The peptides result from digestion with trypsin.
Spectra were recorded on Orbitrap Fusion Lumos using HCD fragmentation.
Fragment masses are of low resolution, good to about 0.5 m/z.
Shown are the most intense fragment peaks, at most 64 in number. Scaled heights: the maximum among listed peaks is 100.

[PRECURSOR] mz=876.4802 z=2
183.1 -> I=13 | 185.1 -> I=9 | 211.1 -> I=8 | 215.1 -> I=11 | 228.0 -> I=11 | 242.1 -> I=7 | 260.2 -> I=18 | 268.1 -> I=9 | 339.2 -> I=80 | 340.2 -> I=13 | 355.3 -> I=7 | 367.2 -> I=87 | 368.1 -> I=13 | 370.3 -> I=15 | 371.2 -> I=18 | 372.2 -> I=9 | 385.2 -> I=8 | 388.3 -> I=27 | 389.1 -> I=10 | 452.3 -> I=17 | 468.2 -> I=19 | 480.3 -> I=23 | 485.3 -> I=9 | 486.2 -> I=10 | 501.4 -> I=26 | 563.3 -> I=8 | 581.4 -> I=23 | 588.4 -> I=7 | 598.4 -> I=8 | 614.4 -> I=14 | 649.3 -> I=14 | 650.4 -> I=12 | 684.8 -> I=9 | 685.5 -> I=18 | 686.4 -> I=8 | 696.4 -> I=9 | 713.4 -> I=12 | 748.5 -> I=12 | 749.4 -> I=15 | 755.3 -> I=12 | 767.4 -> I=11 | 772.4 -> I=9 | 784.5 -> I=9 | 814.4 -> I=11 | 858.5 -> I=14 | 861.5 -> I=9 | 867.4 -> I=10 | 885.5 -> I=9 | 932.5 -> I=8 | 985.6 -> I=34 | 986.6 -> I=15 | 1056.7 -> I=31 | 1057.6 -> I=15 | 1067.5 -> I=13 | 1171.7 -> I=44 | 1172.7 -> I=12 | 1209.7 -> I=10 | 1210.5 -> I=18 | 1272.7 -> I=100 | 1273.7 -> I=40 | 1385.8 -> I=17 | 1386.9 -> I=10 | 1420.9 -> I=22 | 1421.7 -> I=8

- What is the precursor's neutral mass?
  In daltons, 1750.946, from (m/z − 1.00728) × 2.

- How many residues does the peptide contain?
  Its length is 17 residues.

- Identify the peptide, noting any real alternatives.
  [-17.0265]-QGVVITDAGNEALIQLK (prob. 0.99)

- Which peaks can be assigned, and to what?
  y2 = 260.2 | y3 = 388.3 | y4 = 501.4 | y5 = 614.4 | y6 = 685.5 | y7 = 814.4 | y9 = 985.6 | y10 = 1056.7 | y11 = 1171.7 | y12 = 1272.7 | y13 = 1385.8 | b3 = 268.1 | b4 = 367.2 | b5 = 480.3 | b6 = 581.4 | b7 = 696.4 | b8 = 767.4 | b11 = 1067.5 | y2-H2O = 242.1 | y3-H2O = 370.3 | y3-NH3 = 371.2 | b6-H2O = 563.3 | b8-H2O = 749.4 | a4 = 339.2 | a5 = 452.3 | parent-H2O^2 = 867.4 | b4 13C = 368.1 | y3 13C = 389.1 | y6 13C = 686.4 | y9 13C = 986.6 | y10 13C = 1057.6 | y11 13C = 1172.7 | y12 13C = 1273.7 | y13 13C = 1386.9